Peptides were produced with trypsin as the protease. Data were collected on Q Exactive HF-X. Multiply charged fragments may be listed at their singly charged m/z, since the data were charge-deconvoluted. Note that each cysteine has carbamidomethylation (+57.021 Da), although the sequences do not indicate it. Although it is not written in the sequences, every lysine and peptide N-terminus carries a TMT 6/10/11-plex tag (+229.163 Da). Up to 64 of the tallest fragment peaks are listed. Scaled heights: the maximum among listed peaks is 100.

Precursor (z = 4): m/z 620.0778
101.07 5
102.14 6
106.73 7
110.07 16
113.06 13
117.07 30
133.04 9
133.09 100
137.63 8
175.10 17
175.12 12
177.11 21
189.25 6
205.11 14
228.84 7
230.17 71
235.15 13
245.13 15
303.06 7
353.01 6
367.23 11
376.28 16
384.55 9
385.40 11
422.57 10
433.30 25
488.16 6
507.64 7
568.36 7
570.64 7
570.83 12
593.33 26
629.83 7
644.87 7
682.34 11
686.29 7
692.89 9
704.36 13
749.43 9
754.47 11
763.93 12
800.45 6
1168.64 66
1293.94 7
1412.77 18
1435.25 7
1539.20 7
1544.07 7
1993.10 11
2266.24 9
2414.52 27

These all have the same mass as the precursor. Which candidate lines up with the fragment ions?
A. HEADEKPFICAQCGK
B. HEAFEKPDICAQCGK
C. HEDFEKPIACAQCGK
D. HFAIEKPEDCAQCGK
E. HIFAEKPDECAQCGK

Answer A: HEADEKPFICAQCGK.

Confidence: confident
Interpreted peaks:
- 230.17: cleaved tag
- 1168.64: b6
- 593.33: y3
- 433.30: y2
- 1412.77: b8
- 110.07: imm H
- 376.28: y1
- 704.36: y14+++
- 682.34: b4
- 367.23: b1
- 422.57: b7+++
- 133.04: imm C(cam)
- 101.07: imm Q